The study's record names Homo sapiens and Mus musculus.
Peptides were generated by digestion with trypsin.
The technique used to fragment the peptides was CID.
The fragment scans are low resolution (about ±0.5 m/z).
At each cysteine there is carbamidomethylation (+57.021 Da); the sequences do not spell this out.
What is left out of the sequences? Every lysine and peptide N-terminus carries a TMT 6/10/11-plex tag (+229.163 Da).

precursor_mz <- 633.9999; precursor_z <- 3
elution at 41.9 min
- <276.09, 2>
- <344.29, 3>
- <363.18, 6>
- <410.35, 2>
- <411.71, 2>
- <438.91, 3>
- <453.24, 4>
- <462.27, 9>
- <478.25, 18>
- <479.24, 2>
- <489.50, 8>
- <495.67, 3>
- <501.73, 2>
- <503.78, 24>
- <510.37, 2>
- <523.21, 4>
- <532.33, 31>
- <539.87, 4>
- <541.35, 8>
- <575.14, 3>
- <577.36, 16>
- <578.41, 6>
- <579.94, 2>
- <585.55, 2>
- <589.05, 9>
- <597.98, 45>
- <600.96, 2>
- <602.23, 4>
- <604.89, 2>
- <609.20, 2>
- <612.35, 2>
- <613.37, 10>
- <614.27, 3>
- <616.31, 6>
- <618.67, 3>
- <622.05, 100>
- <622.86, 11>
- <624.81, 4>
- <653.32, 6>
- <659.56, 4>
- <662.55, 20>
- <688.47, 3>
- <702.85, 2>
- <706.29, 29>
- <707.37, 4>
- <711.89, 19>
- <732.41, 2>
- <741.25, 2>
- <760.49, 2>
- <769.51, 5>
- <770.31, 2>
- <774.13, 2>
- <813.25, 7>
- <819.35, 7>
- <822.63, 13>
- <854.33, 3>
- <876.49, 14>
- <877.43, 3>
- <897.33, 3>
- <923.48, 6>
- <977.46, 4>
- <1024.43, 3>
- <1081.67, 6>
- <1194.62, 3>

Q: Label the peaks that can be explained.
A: 276.09 (y2), 363.18 (y3), 478.25 (y4), 577.36 (y5), 706.29 (y6), 819.35 (y7), 876.49 (y8), 438.91 (y8^2), 977.46 (y9), 489.50 (y9^2), 539.87 (y10^2), 659.56 (b5), 822.63 (b6), 923.48 (b7), 462.27 (b7^2), 1081.67 (b9), 541.35 (b9^2), 1194.62 (b10), 597.98 (b10^2), 662.55 (b11^2), 711.89 (b12^2), 769.51 (b13^2), 503.78 (b8-18^2), 532.33 (b9-18^2), 589.05 (b10-18^2), 479.24 (y4 13C), 578.41 (y5 13C), 707.37 (y6 13C), 877.43 (y8 13C)

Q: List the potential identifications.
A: ITASGYTTGIEVDSTR
Estimated probability: 99%

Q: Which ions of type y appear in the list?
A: y2, y3, y4, y5, y6, y7, y8, y9 and y10.

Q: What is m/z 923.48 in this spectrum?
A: mz=923.48; ion=b7; description=the first 7 residues (ITASGYT), charge 1+

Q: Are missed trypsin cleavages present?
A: Zero missed sites.

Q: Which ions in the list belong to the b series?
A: b5, b6, b7, b9, b10, b11, b12 and b13.